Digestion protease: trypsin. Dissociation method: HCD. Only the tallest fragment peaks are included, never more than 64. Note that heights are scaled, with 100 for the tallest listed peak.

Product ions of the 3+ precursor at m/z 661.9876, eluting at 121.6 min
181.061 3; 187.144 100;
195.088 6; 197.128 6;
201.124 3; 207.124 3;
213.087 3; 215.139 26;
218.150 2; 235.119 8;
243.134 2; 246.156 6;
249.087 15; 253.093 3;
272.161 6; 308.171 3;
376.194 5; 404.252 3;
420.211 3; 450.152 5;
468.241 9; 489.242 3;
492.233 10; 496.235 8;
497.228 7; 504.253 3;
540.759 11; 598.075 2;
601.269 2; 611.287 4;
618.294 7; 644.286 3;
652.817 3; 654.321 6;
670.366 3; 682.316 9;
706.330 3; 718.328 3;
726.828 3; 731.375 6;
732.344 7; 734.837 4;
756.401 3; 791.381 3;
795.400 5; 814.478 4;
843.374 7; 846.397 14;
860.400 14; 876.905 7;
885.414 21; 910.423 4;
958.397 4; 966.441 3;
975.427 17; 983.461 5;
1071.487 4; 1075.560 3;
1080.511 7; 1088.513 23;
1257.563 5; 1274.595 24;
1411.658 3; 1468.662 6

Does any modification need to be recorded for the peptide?
No, nothing to report.

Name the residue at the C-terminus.
R = arginine.

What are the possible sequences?
TIGMIGHWIDQNNQNSR 99%

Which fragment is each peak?
187.144 = a2, 215.139 = b2, 1274.595 = y10, 1088.513 = y9, 885.414 = y15++, 975.427 = y8, 860.400 = y7, 732.344 = y6, 843.374 = y7-NH3, 618.294 = y5, 876.905 = y15-NH3++, 195.088 = GH internal, 1468.662 = y12, 197.128 = b2-H2O, 272.161 = b3, 376.194 = y3, 1257.563 = y10-NH3, 958.397 = y8-NH3, 734.837 = y12++, 1071.487 = y9-NH3, 504.253 = y4, 308.171 = IGH internal, 706.330 = y11++, 791.381 = y13++, 1411.658 = y11, 601.269 = y5-NH3

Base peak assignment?
The ion a2 accounts for m/z 187.144: the first 2 residues (TI), charge 1+, minus CO.

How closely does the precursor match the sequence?
With a calculated m/z of 661.9866, the error comes to +1.4 ppm.

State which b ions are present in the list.
b2 and b3.

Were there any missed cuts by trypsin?
None present.